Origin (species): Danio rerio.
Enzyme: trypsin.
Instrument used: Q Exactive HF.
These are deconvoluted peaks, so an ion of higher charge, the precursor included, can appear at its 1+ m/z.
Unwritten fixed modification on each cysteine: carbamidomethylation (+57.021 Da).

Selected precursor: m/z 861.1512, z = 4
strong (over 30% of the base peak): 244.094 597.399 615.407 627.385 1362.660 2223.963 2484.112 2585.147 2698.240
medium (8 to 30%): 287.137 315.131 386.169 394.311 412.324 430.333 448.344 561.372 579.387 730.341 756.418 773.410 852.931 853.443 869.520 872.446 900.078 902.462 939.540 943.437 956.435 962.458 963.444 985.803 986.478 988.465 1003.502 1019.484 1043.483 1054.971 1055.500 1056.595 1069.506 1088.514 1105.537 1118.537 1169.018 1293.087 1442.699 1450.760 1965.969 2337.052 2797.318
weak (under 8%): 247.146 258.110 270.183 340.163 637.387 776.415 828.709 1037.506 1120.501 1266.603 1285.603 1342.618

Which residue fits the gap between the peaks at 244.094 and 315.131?
gap=71.037; residue=alanine (A); residue mass=71.037

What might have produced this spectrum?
{"GADAATASVLTFLDSHCECNEHWLEPLLER": 0.99}

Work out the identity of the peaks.
244.094 is b3; 258.110 is internal ADA; 287.137 is y2-NH3; 315.131 is b4; 386.169 is b5; 627.385 is y5; 828.709 is y19+++; 869.520 is y7; 900.078 is y21+++; 985.803 is y24+++; 1019.484 is y25+++; 1054.971 is y16++; 1169.018 is y18++; 1293.087 is y20++; 2223.963 is y17; 2337.052 is y18; 2484.112 is y19; 2585.147 is y20; 2698.240 is y21; 2797.318 is y22

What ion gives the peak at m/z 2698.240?
The peak at m/z 2698.240 belongs to y21, i.e. the last 21 residues (LTFLDSHCECNEHWLEPLLER), charge 1+.

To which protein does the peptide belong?
Polypeptide N-acetylgalactosaminyltransferase (galnt2, A0A8M3B826), residues 199 to 228.